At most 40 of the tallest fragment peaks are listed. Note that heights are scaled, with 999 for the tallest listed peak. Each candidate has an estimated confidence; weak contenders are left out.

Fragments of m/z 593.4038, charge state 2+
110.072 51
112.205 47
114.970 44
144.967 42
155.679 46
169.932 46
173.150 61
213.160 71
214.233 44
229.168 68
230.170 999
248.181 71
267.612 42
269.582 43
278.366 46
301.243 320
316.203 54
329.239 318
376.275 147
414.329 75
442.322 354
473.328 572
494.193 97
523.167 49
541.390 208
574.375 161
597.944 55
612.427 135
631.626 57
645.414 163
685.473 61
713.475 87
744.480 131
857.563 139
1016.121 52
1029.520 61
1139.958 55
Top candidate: (+229.16)-VIVATPK(+229.16) - 99%
PTMs: a TMT 6/10/11-plex tag on the N-terminus and a TMT 6/10/11-plex tag on K7
Calculated mass: 1184.7898 Da
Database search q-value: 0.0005
Protein match: Titin (titin, O97791)
Residues: 571-577
Order not shown by the fragments: none
Matched peaks:
110.072 51 ?
112.205 47 ?
114.970 44 ?
144.967 42 ?
155.679 46 ?
169.932 46 ?
173.150 61 ?
213.160 71 internal-IV
214.233 44 ?
229.168 68 ?
230.170 999 whole tag
248.181 71 ?
267.612 42 ?
269.582 43 ?
278.366 46 ?
301.243 320 a1+
316.203 54 ?
329.239 318 b1+
376.275 147 y1+
414.329 75 a2+
442.322 354 b2+
473.328 572 y2+
494.193 97 ?
523.167 49 ?
541.390 208 b3+
574.375 161 y3+
597.944 55 ?
612.427 135 b4+
631.626 57 ?
645.414 163 y4+
685.473 61 ?
713.475 87 b5+
744.480 131 y5+
857.563 139 y6+
1016.121 52 ?
1029.520 61 ?
1139.958 55 ?

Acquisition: Biological source: Oryctolagus cuniculus. Sample details: strain: New Zealand White; material: left ventricular myocardium; tmt channels: daunorubicin-treated and saline control, 3 animals each. The peptides result from digestion with trypsin. MS2 spectra: HCD, acquired on Q Exactive.